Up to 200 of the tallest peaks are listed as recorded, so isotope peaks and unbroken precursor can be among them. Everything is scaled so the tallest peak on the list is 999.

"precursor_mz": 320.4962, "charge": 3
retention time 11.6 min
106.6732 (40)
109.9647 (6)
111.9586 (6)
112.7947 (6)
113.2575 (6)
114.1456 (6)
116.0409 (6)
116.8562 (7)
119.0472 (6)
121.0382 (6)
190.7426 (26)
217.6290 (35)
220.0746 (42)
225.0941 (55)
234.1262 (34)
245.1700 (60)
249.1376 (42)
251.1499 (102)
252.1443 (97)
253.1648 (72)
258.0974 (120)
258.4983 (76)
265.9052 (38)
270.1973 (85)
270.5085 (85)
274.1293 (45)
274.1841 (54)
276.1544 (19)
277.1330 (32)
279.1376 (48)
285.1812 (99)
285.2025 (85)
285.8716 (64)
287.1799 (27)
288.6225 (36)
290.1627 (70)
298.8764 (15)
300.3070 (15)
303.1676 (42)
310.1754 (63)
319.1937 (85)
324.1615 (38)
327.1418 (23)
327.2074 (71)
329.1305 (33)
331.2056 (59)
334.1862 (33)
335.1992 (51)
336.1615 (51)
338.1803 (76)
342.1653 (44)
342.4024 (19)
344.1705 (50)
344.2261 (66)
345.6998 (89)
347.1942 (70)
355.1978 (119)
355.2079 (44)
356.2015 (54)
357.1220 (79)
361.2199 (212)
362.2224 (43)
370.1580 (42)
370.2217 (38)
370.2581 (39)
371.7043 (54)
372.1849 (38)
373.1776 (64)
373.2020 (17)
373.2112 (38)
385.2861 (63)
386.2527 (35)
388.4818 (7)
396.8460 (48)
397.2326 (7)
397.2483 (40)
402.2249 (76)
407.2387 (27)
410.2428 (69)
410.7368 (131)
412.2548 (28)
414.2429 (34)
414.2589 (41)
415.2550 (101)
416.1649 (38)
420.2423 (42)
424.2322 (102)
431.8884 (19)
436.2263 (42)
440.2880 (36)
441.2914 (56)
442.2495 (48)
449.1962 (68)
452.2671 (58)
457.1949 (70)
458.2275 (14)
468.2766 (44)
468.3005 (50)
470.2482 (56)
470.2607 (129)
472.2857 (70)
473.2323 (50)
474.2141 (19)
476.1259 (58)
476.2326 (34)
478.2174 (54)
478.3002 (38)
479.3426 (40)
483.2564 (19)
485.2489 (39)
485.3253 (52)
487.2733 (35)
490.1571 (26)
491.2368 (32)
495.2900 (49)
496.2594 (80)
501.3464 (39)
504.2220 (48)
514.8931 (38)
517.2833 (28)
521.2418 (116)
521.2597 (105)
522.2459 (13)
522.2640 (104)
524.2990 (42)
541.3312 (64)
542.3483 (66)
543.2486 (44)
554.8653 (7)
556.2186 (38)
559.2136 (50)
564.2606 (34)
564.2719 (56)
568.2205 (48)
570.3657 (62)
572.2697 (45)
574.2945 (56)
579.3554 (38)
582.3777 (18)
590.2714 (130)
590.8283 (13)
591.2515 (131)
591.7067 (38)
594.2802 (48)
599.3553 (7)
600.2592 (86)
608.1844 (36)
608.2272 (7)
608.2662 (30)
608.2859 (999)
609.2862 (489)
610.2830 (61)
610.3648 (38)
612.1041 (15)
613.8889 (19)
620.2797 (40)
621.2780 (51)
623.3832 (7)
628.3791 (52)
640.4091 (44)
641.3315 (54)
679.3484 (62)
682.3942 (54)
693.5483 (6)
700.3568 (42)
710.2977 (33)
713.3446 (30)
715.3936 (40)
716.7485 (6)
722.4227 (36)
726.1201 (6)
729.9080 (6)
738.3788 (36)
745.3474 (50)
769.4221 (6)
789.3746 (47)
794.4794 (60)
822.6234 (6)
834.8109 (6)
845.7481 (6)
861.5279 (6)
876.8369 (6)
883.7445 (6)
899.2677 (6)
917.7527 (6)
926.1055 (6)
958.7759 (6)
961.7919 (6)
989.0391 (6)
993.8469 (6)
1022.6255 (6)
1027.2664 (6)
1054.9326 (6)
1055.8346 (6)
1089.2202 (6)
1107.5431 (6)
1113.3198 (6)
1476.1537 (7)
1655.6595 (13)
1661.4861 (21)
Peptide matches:
  TLHSC[Carbamidomethyl]SVR [99%]
Modified residues: carbamidomethylation on C5
Formula: C38H66N14O13S
Mass error: +1.4 ppm
Intensity explained: 24%
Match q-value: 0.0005
Protein: Coatomer subunit beta (COPB1, P53618)
Protein positions: 386-393
Organism: Homo sapiens
Measured neutral mass: 958.467 Da
Residues whose order the peaks leave open: T1-L2, V7-R8
Explained peaks: y2 at 274.1841, b3-H2O at 334.1862, y3 at 361.2199, y3 M+1 at 362.2224, y6++ at 373.1776, y4-NH3 at 504.2220, y4 at 521.2418, y4 M+1 at 522.2459, y5-H2O at 590.2714, y5-NH3 at 591.2515, y5 at 608.2859, y5 M+1 at 609.2862, y6 at 745.3474

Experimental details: Taxonomy: Homo sapiens. Sample details: strain: FreeStyle 293-F; material: cells; treatment: vehicle (DMSO); time: 10 min. Proteolysis: trypsin.